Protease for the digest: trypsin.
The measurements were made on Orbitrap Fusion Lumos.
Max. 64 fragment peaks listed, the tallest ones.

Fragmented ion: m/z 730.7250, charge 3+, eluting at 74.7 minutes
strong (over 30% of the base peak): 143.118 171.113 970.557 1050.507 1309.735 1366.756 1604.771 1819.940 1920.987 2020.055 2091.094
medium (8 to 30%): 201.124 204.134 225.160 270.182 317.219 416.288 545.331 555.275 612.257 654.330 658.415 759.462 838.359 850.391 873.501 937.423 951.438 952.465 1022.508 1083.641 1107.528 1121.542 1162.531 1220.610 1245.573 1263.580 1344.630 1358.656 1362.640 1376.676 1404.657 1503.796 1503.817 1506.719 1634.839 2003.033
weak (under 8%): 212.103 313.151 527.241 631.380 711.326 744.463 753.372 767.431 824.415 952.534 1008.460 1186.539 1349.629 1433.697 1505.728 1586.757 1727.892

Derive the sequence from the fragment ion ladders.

The 3+ precursor at m/z 730.7250 corresponds to a neutral mass of 2189.153 Da.

y series, read from the C-terminus, starting from water plus a proton (19.018):
y2 204.134: +185.116 = tentatively G + K, order unknown
y3 317.219: +113.085 = L/I
y4 416.288: +99.069 = V
y5 545.331: +129.043 = E
y6 658.415: +113.084 = L/I
y7 759.462: +101.047 = T
y8 873.501: +114.039 = N
y9 970.557: +97.056 = P
y10 1083.641: +113.084 = L/I
y12 1309.735: +226.094 = tentatively E + P, order unknown
y13 1366.756: +57.021 = G
y14 1503.817: +137.061 = H
y(n) 1819.940: +316.123 = tentatively C(+57.02) + R, order unknown
y(n) 1920.987: +101.047 = T
y(n) 2020.055: +99.068 = V
y(n) 2091.094: +71.039 = A
Step from the last y ion to MH+: 99.07 = V

b ions, from the N-terminus, starting at a proton (1.007):
b2 171.113: +170.106 = tentatively A + V, or G + L/I, order unknown
b3 270.182: +99.069 = V
b(n) 824.415: +554.233 = a stretch that the mass alone does not identify
b(n) 1107.528: +283.113 = tentatively P + W, order unknown
b(n) 1220.610: +113.082 = L/I

What the steps support is VAVT[gap 316.123]HG[gap 226.094]LPNTLEVL[gap 185.116]; they leave the rest open. L stands for leucine or isoleucine, which have the same mass.

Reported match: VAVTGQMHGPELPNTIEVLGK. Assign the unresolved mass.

The gap of 316.123 is GQM, calculated 316.121.
The gap of 226.094 is PE, calculated 226.095.
The gap of 185.116 is GK, calculated 185.116.
Calculated mass 2189.151 Da; observed 2189.153 Da.

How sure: firm, 99%
Peak identities:
m/z 143.118: a2
m/z 171.113: b2
m/z 204.134: y2
m/z 212.103: internal PN
m/z 270.182: b3
m/z 313.151: internal PNT
m/z 317.219: y3
m/z 416.288: y4
m/z 545.331: y5
m/z 555.275: internal PNTIE
m/z 658.415: y6
m/z 759.462: y7
m/z 824.415: b8
m/z 873.501: y8
m/z 970.557: y9
m/z 1083.641: y10
m/z 1107.528: b11
m/z 1220.610: b12
m/z 1309.735: y12
m/z 1366.756: y13
m/z 1503.817: y14
m/z 1819.940: y17
m/z 1920.987: y18
m/z 2003.033: y19-NH3
m/z 2020.055: y19
m/z 2091.094: y20
Apparently also in the isolation window: VTYTPHVDTGDYVIVINASK (3+), giving b2 201.124, y6 631.380, y7 744.463, b11 1186.539, y16 1727.892